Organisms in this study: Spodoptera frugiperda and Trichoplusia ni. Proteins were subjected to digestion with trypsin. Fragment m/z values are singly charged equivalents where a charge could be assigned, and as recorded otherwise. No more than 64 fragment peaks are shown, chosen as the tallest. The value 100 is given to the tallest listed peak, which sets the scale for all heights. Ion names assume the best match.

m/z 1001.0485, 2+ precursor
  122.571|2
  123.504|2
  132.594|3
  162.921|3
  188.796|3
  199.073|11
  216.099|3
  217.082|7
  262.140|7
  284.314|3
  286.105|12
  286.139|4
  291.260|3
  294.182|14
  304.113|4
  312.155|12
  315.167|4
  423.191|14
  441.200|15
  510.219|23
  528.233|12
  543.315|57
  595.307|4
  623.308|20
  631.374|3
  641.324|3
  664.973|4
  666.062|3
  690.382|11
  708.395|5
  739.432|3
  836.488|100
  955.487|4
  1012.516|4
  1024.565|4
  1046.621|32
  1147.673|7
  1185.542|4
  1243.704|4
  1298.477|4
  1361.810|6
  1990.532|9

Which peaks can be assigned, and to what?
199.073 → int(SE-18)
216.099 → int(NT)
217.082 → int(SE)
262.140 → y2
286.105 → int(SES-18)
294.182 → int(PPV)
304.113 → int(SES)
312.155 → b3
315.167 → int(VNT)
423.191 → b4-18
441.200 → b4
510.219 → b5-18
528.233 → b5
543.315 → y5
623.308 → b6-18
631.374 → y12^2+
641.324 → b6
739.432 → y7
836.488 → y8
955.487 → b9
1046.621 → y10
1147.673 → y11
1243.704 → y12-18

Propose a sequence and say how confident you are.
[Gln->pyro-Glu]-QLSESIVNTPLPPVPALDK
Confidence: 99%
Other contenders: none close